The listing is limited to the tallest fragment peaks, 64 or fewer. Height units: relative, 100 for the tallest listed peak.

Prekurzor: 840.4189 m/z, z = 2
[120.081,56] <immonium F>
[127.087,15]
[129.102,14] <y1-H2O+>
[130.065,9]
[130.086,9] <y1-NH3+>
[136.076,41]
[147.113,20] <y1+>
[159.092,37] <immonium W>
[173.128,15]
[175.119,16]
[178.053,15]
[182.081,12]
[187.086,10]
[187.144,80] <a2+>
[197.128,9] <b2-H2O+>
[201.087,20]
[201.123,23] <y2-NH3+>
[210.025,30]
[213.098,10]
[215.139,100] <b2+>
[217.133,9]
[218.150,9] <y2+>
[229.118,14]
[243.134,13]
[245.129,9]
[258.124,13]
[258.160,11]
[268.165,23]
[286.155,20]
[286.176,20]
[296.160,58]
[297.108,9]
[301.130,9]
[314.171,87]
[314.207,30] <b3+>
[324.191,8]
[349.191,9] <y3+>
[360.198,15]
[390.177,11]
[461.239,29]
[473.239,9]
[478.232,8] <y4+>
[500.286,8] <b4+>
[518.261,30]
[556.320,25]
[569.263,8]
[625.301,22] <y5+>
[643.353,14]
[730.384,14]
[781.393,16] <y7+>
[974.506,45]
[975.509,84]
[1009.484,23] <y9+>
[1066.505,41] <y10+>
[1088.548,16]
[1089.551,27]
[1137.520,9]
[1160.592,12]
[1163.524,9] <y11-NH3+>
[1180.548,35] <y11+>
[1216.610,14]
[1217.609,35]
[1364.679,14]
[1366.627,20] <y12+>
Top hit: TIVWNGPMGVFEMAK
Probability correct: 0.99
Molecular formula: C77H118N18O20S2 | Calculated monoisotopic mass: 1678.8211 Da | Precursor mass error: +1.3 ppm | Intensity explained: 39% | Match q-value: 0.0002 | Protein match: Phosphoglycerate kinase (PLOB_00032916, A0ABN8NYX7) | Protein's organism: Porites lobata | Residues whose order the peaks leave open: T1-I2, P7-M8, G9-V10

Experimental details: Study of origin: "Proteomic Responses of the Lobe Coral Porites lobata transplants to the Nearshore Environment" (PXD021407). Sample source (organism): Porites lobata. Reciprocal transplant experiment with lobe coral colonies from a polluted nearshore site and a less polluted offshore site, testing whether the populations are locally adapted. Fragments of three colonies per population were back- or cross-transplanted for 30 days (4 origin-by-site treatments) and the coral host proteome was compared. Conditions of this sample: material: coral fragment; extract: host S9 post-mitochondrial protein fraction, tryptic digest. The peptides come from proteins digested with trypsin. Which instrument and fragmentation? Q Exactive and HCD.